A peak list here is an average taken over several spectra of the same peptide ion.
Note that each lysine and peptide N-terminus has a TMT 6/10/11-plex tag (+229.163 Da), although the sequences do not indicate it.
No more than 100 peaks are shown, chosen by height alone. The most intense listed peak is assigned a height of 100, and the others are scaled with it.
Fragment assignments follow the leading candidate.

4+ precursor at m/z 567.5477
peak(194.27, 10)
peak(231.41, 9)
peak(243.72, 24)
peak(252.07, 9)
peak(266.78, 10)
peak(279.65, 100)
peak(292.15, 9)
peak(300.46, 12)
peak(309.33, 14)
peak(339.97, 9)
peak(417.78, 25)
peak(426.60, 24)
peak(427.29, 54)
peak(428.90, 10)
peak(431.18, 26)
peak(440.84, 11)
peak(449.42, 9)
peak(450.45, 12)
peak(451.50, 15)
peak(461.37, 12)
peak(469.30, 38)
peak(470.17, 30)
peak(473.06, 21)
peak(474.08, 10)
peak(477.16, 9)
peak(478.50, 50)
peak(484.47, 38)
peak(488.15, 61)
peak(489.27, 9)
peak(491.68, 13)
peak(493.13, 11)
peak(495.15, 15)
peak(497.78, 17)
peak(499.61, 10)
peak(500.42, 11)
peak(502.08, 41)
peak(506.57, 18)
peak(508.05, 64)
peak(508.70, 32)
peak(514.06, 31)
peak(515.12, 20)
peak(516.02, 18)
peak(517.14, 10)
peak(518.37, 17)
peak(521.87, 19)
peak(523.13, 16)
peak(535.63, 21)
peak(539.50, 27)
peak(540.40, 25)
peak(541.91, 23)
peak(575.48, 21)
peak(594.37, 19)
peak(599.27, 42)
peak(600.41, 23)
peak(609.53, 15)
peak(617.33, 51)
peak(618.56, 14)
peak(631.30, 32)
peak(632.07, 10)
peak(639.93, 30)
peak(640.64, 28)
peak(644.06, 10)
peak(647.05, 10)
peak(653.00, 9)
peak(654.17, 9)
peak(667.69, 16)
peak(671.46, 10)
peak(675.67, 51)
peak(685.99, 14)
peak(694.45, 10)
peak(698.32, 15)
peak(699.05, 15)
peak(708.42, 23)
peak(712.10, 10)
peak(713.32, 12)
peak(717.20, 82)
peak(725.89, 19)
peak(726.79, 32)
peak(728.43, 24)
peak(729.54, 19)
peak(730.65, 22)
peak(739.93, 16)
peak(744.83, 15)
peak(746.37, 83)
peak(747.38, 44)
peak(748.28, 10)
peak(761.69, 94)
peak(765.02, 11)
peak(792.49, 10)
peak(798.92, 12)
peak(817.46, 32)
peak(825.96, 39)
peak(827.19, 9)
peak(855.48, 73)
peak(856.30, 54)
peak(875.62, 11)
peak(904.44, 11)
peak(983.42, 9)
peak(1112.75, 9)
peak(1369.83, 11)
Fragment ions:
431.18: y3 +QQR
488.15: y4 +G
617.33: y5 +E
309.33: y5^2
746.37: y6 +E
817.46: y7 +A
495.15: y9^2 +AT
1369.83: y13
798.92: y15^2 +AR
855.48: y16^2 +I
279.65: b3^2 +RGD
671.46: b4 +I
575.48: b9^2
639.93: b10^2 +E
427.29: b10^3
675.67: b11^2 +A
725.89: b12^2 +T
484.47: b12^3
761.69: b13^2 +A
508.05: b13^3
825.96: b14^2 +E
983.42: b17^2 +EGQ
489.27: y4 13C
747.38: y6 13C
Shortlist:
1. RGDIARPGPEATAEEGQQR [0.99]
Share of listed intensity explained: 40% | Stretches of unproven order: R1-D3, A5-R6, P7-P9, Q18-R19

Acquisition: The sample material stems from Zea mays. Method used for fragmentation: CID. MS2 resolution: low (0.5 m/z tolerance).